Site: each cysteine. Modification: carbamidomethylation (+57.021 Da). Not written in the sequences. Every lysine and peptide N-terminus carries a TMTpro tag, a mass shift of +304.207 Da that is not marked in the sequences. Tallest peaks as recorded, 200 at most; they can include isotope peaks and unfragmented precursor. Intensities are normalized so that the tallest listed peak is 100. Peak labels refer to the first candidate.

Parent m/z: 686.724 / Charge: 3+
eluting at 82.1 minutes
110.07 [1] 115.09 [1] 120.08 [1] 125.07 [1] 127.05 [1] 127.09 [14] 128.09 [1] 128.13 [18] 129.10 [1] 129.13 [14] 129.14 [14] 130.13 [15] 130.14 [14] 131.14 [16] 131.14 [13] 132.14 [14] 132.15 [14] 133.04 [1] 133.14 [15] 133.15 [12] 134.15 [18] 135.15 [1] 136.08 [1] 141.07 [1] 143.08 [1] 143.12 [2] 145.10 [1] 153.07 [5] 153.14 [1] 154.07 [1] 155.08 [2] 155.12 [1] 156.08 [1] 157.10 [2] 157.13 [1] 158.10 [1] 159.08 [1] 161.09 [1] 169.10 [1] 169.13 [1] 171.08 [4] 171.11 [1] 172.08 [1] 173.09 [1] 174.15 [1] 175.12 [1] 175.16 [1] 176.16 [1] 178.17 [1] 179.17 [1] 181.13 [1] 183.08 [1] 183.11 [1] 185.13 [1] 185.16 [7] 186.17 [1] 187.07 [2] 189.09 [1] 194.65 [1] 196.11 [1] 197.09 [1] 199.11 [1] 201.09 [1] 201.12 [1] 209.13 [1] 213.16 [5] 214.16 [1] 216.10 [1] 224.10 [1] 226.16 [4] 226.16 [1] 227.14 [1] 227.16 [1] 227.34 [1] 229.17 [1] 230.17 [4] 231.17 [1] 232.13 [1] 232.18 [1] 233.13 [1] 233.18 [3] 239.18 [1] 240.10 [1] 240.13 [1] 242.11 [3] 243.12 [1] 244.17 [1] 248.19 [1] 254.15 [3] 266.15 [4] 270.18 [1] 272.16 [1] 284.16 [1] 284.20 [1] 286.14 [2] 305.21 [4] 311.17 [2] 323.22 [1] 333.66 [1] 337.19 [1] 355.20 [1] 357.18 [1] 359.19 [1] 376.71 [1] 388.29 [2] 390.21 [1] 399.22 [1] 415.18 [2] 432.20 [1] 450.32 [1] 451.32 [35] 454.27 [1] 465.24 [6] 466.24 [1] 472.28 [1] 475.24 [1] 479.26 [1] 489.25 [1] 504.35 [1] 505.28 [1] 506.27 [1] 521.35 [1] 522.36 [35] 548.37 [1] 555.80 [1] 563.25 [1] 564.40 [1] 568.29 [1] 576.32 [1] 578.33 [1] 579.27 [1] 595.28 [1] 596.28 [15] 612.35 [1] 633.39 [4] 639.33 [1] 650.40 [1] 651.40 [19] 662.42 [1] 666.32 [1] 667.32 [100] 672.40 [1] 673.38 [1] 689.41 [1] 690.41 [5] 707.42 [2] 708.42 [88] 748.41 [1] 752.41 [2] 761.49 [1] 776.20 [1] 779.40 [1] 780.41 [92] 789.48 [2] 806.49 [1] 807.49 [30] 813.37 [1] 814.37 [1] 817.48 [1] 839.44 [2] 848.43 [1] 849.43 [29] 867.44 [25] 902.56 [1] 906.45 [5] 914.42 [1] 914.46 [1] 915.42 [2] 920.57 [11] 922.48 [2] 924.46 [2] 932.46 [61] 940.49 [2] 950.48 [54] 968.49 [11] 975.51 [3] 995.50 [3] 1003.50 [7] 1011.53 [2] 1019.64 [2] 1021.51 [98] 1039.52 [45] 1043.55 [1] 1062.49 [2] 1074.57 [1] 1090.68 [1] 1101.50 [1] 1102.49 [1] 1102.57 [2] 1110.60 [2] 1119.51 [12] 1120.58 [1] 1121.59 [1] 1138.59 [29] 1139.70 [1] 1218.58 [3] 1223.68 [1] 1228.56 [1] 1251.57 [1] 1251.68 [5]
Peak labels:
128.13  tag reporter
129.10  int. VG-CO
129.13  tag reporter
129.14  tag reporter
130.13  tag reporter
130.14  tag reporter
131.14  tag reporter
131.14  tag reporter
132.14  tag reporter
132.15  tag reporter
133.04  C(cam) immonium
133.14  tag reporter
133.15  tag reporter
134.15  tag reporter
135.15  tag reporter
143.12  int. AV-CO
145.10  int. TA-CO
155.08  int. TA-H2O
156.08  int. TA-H2O isotope
157.10  int. VG
157.13  int. AL-CO
158.10  int. VG isotope
159.08  int. GE-CO
161.09  int. ST-CO
171.08  int. ST-H2O
171.11  int. AV
172.08  int. ST-H2O isotope
173.09  int. TA
183.08  int. EA-H2O
183.11  int. LS-H2O
185.13  int. AL
185.16  int. VL-CO
186.17  int. VL-CO isotope
187.07  int. GE
189.09  int. ST
201.09  int. EA
201.12  int. LS
213.16  int. VL
214.16  int. VL isotope
226.16  y1 2+
254.15  int. ALS-H2O
270.18  int. LVG
272.16  int. ALS
284.20  int. AVL
286.14  int. VGE
305.21  cleaved tag
357.18  int. VGEA
359.19  int. STAV
399.22  int. LVGE
451.32  y1
465.24  b1
504.35  y2-H2O
522.36  y2
568.29  a2
596.28  b2
633.39  y3-H2O
639.33  a3
651.40  y3
667.32  b3
690.41  y4-H2O
708.42  y4
752.41  a4
780.41  b4
789.48  y5-H2O
807.49  y5
839.44  a5
849.43  b5-H2O
867.44  b5
902.56  y6-H2O
920.57  y6
940.49  a6
950.48  b6-H2O
968.49  b6
1011.53  a7
1019.64  y7
1021.51  b7-H2O
1039.52  b7
1090.68  y8
1110.60  a8
1120.58  b8-H2O
1121.59  b8-H2O isotope
1138.59  b8
1223.68  a9
1251.68  b9
Call: CMALSTAVLVGEAK (prob. 99%)
Calculated mass: 2057.1510 Da
Protein's organism: Rattus norvegicus
Precursor neutral mass: 2057.150 Da
Order taken from the database: none

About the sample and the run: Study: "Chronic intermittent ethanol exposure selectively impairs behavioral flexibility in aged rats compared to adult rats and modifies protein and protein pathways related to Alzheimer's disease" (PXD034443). Organism of origin: Rattus norvegicus. Enzyme used for proteolysis: trypsin. Analysis was carried out on Q Exactive HF.